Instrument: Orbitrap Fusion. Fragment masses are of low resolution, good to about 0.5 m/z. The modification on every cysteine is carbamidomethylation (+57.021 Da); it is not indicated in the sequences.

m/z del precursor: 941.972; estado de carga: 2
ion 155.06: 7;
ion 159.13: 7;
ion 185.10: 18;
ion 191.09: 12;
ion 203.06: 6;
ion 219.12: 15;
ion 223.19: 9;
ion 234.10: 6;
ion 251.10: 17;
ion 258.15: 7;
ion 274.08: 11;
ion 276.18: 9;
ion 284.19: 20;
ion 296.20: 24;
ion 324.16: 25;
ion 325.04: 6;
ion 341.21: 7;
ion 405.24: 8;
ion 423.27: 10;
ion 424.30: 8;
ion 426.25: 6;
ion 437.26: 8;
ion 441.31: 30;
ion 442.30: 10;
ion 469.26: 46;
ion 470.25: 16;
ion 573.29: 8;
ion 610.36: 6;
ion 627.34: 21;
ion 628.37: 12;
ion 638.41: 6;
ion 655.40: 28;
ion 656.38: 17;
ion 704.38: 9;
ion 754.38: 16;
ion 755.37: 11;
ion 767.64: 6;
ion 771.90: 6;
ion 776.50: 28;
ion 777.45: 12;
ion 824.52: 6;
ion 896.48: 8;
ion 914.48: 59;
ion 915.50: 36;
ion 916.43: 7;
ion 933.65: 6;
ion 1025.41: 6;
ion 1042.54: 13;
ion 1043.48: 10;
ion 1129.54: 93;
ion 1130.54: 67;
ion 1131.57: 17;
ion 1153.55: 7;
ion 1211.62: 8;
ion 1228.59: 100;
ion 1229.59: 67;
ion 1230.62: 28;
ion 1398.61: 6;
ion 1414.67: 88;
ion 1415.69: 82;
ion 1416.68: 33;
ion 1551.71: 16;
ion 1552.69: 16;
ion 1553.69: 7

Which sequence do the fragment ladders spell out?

Given a precursor m/z of 941.972 and a charge of 2+, the neutral mass equals 1881.929 Da.

y series | from C-terminus | start H2O + H+ (19.018):
y? 185.10: +166.08 = a gap, not read here
y? 284.19: +99.09 = V
y? 573.29: +289.10 = a gap that could be C(+57.02) + E
y? 704.38: +131.09 = M
y? 914.48: +210.10 = a gap that could be L/I + P
y? 1042.54: +128.06 = K/Q
y? 1129.54: +87.00 = S
y? 1228.59: +99.05 = V
y? 1414.67: +186.08 = W
y? 1551.71: +137.04 = H
What remains between the final y ion and the whole peptide (MH+)? 331.23 = a gap, not read here

b ions in order from the N-terminus, measured from a proton (1.007):
b2 219.12: +218.11 = a gap that could be A + F, or A + M(+15.99), or M + S
b4 469.26: +250.14 = a gap that could be H + L/I, or S + Y
b5 655.40: +186.14 = W
b6 754.38: +98.98 = V

The complement of y 1551.71 lies 113.11 from b 219.12: L/I

Partial sequence: <gap 218.11>LHWVS(K/Q)<gap 210.10>M<gap 289.10>V<gap 166.08>. Leu and Ile weigh the same, so both are written L.

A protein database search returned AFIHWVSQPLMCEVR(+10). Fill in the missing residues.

The gap of 218.11 is AF, calculated 218.106.
The gap of 210.10 is PL, calculated 210.137.
The gap of 289.10 is C(cam)E, calculated 289.073.
The gap of 166.08 is R(+10), calculated 166.109.
Its calculated mass is 1881.926 Da, and the precursor gives 1881.929.

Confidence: 0.99
Fragment matches: 1228.59 -> y10 | 1129.54 -> y9 | 1414.67 -> y11 | 1415.69 -> y11 13C | 1130.54 -> y9 13C | 1229.59 -> y10 13C | 914.48 -> y7 | 469.26 -> b4 | 915.50 -> y7 13C | 441.31 -> a4 | 776.50 -> y12(2+) | 655.40 -> b5 | 627.34 -> a5 | 284.19 -> y2 | 185.10 -> y1 | 470.25 -> b4 13C | 1552.69 -> y12 13C | 754.38 -> b6 | 1551.71 -> y12 | 219.12 -> b2 | 1042.54 -> y8 | 191.09 -> a2 | 1043.48 -> y8 13C | 704.38 -> y5 | 1211.62 -> y10-NH3 | 573.29 -> y4 | 896.48 -> y7-H2O | 159.13 -> W immonium | 1025.41 -> y8-NH3